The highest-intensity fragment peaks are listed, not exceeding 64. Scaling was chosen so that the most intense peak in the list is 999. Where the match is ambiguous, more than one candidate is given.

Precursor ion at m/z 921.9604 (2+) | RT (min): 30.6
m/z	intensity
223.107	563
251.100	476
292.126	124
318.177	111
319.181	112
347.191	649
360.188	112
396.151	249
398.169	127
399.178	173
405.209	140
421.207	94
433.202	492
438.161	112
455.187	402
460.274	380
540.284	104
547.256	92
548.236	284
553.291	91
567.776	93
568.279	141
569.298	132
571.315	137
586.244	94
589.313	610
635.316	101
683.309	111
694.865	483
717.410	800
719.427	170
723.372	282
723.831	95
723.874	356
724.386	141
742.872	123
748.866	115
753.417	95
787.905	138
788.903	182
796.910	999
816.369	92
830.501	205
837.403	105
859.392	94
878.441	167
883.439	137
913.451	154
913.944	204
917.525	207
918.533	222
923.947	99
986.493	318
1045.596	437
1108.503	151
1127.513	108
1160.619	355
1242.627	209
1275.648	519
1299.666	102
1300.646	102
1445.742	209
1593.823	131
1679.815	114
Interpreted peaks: {"347.191": "y3 +AEK", "460.274": "y4 +I", "589.313": "y5 +E", "717.410": "y6 +K", "830.501": "y7 +I", "917.525": "y8 +S", "1045.596": "y9 +Q", "1160.619": "y10 +D", "1275.648": "y11 +D", "694.865": "y12++ +L", "1445.742": "y13 +G", "723.372": "y13++", "796.910": "y14++ +F", "878.441": "y15++ +Y", "251.100": "b2 +SY", "398.169": "b3 +F", "455.187": "b4 +G", "568.279": "b5 +L", "683.309": "b6 +D", "748.866": "b13++", "571.315": "y5-H2O", "787.905": "y14-H2O++", "1108.503": "b10-H2O", "223.107": "a2", "540.284": "a5", "913.451": "precursor-NH3++", "318.177": "internal FGL", "723.874": "y13++ 13C", "918.533": "y8 13C"}
Matches: {"SYFGLDDQSIKEIAEK": "99%"}
Matched intensity: 65% | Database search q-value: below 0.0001 | Species: Mus musculus | Neutral mass: 1841.906 Da | Stretches of unproven order: A14-K16

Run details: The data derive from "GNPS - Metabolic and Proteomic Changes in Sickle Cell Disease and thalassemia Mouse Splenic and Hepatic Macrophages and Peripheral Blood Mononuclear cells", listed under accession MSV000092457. The sample was prepared from Mus musculus. The study asks how macrophage metabolism and proteome are reprogrammed in two mouse models of beta-globin disorders: Berkeley sickle cell mice (Berk-ss) and beta-thalassemia mice (Hbbth3/+). Both are compared with background C57BL6/J mice. Spleen macrophages, liver macrophages and peripheral blood mononuclear cells were profiled by metabolomics and proteomics. Conditions of this sample: material: spleen macrophages; health: beta-thalassemia; genotype: Hbbth3/+ (heterozygous beta1/beta2 globin deletion). Proteins were cut into peptides with trypsin. The data come from timsTOF Pro 2.